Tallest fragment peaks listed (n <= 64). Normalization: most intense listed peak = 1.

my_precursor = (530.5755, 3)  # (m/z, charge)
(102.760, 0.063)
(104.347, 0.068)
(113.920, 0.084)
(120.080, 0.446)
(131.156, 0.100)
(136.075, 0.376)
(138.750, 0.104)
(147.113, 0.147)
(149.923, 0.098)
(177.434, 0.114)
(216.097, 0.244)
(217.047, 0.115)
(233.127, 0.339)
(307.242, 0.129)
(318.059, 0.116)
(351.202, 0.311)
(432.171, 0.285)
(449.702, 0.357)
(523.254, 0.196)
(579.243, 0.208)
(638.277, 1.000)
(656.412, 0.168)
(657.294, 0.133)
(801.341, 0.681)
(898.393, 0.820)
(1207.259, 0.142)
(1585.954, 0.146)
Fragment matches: 147.113 [y1 +K]; 351.202 [y3 +GF]; 523.254 [y5 +GD]; 638.277 [y6 +N[Deamidated]]; 801.341 [y7 +Y]; 898.393 [y8 +P]; 449.702 [y8++]; 216.097 [b2 +TN]; 432.171 [b4 +TD]; 579.243 [b5 +F]; 120.080 [Imm-F]; 136.075 [Imm-Y]
Top candidate: TNTDFLPYN[Deamidated]GDGFK
Chance of being right: 0.99
Modified residues: deamidation on N9 | Calculated mass: 1588.7046 Da | Matched intensity: 73% | Observed mass: 1588.705 Da | Residues the ladder does not order: T1-N2, T3-D4, G10-D11, G12-F13

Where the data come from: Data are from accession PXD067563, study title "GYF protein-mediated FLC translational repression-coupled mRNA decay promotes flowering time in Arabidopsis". The sample is from Arabidopsis thaliana. Recorded for this sample: material: seedlings; time: 1 week old; genotype: wild type; treatment: GFP-Trap pull-down; extract: GFP-Trap immunoprecipitate, on-bead digest. Proteins were digested with trypsin. Mass spectrometer: Orbitrap Eclipse. Fragmentation method: HCD.